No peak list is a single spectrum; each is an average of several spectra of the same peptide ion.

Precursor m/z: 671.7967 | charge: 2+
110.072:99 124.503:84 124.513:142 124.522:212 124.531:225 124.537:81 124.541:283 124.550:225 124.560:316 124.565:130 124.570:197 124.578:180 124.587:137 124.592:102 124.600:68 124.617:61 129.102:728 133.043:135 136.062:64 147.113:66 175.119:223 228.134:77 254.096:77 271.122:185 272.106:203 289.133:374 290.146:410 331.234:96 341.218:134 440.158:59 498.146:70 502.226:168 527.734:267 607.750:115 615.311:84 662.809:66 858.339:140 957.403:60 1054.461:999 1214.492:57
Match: KC[Carbamidomethyl]PVY[Phospho]LPDDR (near certain)
Elemental formula: C55H88N15O20PS
Calculated monoisotopic mass: 1341.5788 Da
Explained intensity: 47%
Protein: Protein TraP (traP, P41068)
Marked peaks: 175.119: y1 +R, 290.146: y2 +D, 502.226: y4 +PD, 615.311: y5 +L, 858.339: y6 +Y[Phospho], 957.403: y7 +V, 1054.461: y8 +P, 527.734: y8 2+, 1214.492: y9 +C[Carbamidomethyl], 607.750: y9 2+, 289.133: b2 +KC[Carbamidomethyl], 271.122: b2-H2O, 272.106: b2-NH3, 440.158: int PVY[Phospho], 133.043: imm(C(cam))

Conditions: Species sampled: Escherichia coli. Fragmentation technique: HCD.